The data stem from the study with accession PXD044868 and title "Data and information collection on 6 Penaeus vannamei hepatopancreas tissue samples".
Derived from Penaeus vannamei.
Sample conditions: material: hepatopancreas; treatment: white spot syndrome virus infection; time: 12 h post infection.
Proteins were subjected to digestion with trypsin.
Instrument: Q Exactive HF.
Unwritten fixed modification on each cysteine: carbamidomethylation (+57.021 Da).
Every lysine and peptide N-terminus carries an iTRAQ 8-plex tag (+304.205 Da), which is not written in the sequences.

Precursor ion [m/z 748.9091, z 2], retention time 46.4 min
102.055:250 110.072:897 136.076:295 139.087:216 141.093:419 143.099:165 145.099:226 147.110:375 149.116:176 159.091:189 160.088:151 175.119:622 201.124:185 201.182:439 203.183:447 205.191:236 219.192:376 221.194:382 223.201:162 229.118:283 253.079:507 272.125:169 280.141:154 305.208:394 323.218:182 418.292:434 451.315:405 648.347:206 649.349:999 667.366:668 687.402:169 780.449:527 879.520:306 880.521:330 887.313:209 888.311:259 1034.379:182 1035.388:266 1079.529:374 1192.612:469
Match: none found
Precursor neutral mass: 1495.804 Da